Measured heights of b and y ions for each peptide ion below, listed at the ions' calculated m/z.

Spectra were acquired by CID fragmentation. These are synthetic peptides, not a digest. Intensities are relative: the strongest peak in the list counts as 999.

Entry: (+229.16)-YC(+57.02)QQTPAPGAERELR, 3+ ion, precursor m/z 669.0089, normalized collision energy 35
287.177 70 y4++
288.203 300 y2+
393.234 60 b1+
417.246 20 y3+
464.254 110 y8++
548.299 130 y10++
553.264 90 b2+
573.347 10 y4+
598.823 20 y11++
662.852 20 y12++
681.323 70 b3+
726.881 20 y13++
773.426 30 y6+
794.891 100 b12++
806.897 100 y14++
809.381 100 b4+
859.412 999 b13++
910.429 240 b5+
915.954 220 b14++
927.501 110 y8+
1078.519 140 b7+
1095.591 50 y10+
1432.673 20 b11+

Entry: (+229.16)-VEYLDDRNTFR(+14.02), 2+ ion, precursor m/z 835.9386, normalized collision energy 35
329.239 90 b1+
336.203 20 y2+
411.714 20 y6++
437.251 50 y3+
458.281 230 b2+
551.294 60 y4+
560.795 20 b7++
607.302 160 y9++
617.817 20 b8++
621.345 150 b3+
668.341 20 b9++
671.823 30 y10++
707.395 639 y5+
734.429 170 b4+
741.875 190 b10++
822.422 380 y6+
849.456 959 b5+
937.449 40 y7+
964.482 999 b6+
1050.533 30 y8+
1120.584 40 b7+
1213.596 70 y9+
1234.627 20 b8+
1335.674 20 b9+
1342.639 20 y10+
1482.743 180 b10+

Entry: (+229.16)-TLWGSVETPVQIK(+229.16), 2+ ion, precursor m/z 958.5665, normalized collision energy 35
331.218 190 b1+
376.276 370 y1+
444.302 390 b2+
489.360 230 y2+
571.853 60 y8++
617.418 310 y3+
630.381 390 b3+
687.403 250 b4+
716.487 30 y4+
774.435 330 b5+
813.540 999 y5+
873.503 400 b6+
914.587 669 y6+
1002.546 619 b7+
1043.630 450 y7+
1103.593 689 b8+
1142.698 210 y8+
1200.646 10 b9+
1229.730 200 y9+
1286.752 629 y10+
1299.715 220 b10+
1427.773 220 b11+
1472.831 410 y11+
1540.857 300 b12+
1585.915 160 y12+

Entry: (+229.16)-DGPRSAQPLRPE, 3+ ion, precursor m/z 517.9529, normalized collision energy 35
245.113 100 y2+
306.179 30 y5++
328.190 80 b4++
345.197 599 b1+
371.706 30 b5++
401.214 20 y3+
402.219 50 b2+
407.224 20 b6++
449.243 10 y8++
471.254 210 b7++
499.271 20 b3+
576.322 100 b9++
604.331 999 y11++
611.351 250 y5+
654.373 40 b10++
655.372 20 b4+
739.410 20 y6+
810.447 40 y7+
897.479 60 y8+

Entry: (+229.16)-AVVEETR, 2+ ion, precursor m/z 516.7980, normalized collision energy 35
175.119 90 y1+
276.167 829 y2+
301.207 80 b1+
400.276 130 b2+
405.209 140 y3+
499.344 340 b3+
534.252 20 y4+
628.387 340 b4+
633.320 70 y5+
732.389 80 y6+
757.429 999 b5+
858.477 110 b6+

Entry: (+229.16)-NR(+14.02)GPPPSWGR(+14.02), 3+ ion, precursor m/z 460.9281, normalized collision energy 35
189.135 250 y1+
216.621 20 y3++
246.156 60 y2+
257.669 340 b2++
260.137 110 y4++
286.179 420 b3++
308.664 80 y5++
334.706 200 b4++
344.213 250 b1+
357.190 400 y6++
383.232 330 b5++
405.716 390 y7++
431.758 320 b6++
432.235 310 y3+
434.227 759 y8++
475.274 250 b7++
514.330 90 b2+
519.267 270 y4+
568.314 440 b8++
571.351 70 b3+
596.825 659 b9++
616.320 999 y5+
668.404 40 b4+
713.373 709 y6+
765.457 60 b5+
810.426 340 y7+
867.447 170 y8+
949.542 20 b7+

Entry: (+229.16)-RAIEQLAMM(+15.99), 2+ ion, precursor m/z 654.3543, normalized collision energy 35
414.250 100 b5++
470.793 300 b6++
506.311 999 b7++
570.393 100 b3+
571.831 400 b8++
699.435 200 b4+
827.494 100 b5+
940.578 200 b6+
1011.615 300 b7+